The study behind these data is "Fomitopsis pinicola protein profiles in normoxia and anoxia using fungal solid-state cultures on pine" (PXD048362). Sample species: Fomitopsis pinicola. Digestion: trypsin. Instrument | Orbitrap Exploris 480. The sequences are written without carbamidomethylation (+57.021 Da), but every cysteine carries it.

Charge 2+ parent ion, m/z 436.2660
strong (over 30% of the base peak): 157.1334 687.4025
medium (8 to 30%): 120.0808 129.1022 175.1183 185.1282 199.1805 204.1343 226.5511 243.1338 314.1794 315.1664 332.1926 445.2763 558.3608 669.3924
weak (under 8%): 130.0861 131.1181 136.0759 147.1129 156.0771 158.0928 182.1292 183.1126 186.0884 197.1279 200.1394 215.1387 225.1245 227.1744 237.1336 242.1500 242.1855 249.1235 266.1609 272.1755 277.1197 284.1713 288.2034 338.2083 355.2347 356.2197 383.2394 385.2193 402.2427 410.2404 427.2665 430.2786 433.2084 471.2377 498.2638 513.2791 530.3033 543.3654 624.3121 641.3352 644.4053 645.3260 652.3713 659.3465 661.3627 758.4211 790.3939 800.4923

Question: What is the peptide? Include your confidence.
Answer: AIELLQGK (0.99)

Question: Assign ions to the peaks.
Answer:
- y1-H2O+, 129.1022
- y1-NH3+, 130.0861
- y1+, 147.1129
- a2+, 157.1334
- int(QG-CO), 158.0928
- b2+, 185.1282
- int(QG), 186.0884
- int(LL-CO), 199.1805
- y2+, 204.1343
- int(IE-CO), 215.1387
- int(IE-H2O), 225.1245
- int(LL), 227.1744
- int(LQ), 242.1500
- int(IE), 243.1338
- y3-H2O+, 314.1794
- y3-NH3+, 315.1664
- y3+, 332.1926
- int(IEL-H2O), 338.2083
- int(LLQ), 355.2347
- int(IEL), 356.2197
- y4-H2O+, 427.2665
- y4+, 445.2763
- y5+, 558.3608
- y6-H2O+, 669.3924
- y6+, 687.4025
- y7+, 800.4923